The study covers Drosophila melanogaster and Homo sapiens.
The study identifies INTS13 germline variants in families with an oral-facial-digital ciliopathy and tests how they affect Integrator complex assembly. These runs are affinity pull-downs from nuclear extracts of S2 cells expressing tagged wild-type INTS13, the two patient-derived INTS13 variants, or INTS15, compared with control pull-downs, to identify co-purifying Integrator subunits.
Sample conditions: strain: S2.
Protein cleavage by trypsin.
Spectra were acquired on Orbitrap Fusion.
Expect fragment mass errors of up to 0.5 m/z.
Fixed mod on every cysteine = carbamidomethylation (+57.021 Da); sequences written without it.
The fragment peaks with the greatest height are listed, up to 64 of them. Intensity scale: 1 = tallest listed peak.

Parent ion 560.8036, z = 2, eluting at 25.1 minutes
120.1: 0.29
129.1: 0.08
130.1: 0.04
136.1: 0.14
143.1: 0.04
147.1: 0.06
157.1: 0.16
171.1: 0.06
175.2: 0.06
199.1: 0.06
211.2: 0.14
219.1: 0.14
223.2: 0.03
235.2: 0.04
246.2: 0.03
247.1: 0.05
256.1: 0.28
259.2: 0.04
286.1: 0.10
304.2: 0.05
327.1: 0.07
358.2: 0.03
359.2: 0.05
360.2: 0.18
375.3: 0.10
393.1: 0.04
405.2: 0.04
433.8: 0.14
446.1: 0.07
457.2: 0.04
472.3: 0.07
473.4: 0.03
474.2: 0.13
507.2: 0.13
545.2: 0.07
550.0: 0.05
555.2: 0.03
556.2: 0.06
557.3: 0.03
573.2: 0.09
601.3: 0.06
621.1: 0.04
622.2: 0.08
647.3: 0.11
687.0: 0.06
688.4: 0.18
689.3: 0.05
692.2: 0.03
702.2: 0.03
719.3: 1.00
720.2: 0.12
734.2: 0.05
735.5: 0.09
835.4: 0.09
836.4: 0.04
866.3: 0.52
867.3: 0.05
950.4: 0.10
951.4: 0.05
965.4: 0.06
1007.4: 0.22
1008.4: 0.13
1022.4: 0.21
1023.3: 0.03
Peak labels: y1 (175.2); y3 (359.2); y4 (472.3); y5 (601.3); y6 (688.4); y7 (835.4); y8 (950.4); y9 (1007.4); b2 (171.1); b3 (286.1); y1-H2O (157.1); a2 (143.1); a4 (405.2); a7 (734.2); F immonium (120.1); y4 isotope (473.4); y6 isotope (689.3); y7 isotope (836.4); y8 isotope (951.4); y9 isotope (1008.4)
Proposed peptide: IGDFSEIALR (very likely, 90%)
Calculated mass: 1119.5924 Da
Precursor error: +0.2 ppm
Matched intensity: 28%
Source protein: LD24910p (Dmel\CG8010, Q9VWJ4)
Protein's organism: Drosophila melanogaster
Observed mass: 1119.593 Da
Order not shown by the fragments: A8-L9